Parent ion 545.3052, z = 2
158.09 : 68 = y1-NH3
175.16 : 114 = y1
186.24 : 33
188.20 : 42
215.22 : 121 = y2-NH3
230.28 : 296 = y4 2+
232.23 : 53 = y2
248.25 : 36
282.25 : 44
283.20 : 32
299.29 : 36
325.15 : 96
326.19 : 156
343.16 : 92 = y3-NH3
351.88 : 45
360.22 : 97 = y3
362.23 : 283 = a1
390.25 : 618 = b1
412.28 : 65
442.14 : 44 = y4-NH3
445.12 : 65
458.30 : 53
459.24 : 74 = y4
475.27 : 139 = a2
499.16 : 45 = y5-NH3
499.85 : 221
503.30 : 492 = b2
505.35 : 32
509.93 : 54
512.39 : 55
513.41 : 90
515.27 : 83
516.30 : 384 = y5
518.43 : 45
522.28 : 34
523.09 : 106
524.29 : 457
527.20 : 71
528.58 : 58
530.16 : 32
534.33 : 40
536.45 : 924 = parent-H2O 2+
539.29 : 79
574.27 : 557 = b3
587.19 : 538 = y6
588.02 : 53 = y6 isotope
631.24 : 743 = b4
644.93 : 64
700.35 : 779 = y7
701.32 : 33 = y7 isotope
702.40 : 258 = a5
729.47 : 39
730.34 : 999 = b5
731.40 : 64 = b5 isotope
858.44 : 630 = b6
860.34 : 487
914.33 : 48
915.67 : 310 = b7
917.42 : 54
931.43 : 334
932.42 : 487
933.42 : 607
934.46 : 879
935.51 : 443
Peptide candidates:
1. (tmt)-C(cam)LAGVQGR	0.99
Modified residues: a TMT 6/10/11-plex tag on the N-terminus and carbamidomethylation on C1
Molecular formula: C42[13C]4H81N14[15N]O13S
Monoisotopic mass: 1088.5964 Da
Precursor mass error: -0.5 ppm
Share of listed intensity explained: 61%
Protein: Splicing factor U2af 38 kDa subunit (PAPYR_10114, A0ABQ8UDX5)
Protein positions: 176-183
Measured neutral mass: 1088.596 Da

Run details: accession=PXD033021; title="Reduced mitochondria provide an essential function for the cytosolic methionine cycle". The analysed material came from Paratrimastix pyriformis. Conditions of this sample: material: cells; tmt channels: differential centrifugation subcellular fractions (LOPIT). Protease: trypsin. Instrument = Orbitrap Fusion; fragmentation = CID. Fragments were measured at unit resolution, so match them within 0.5 m/z.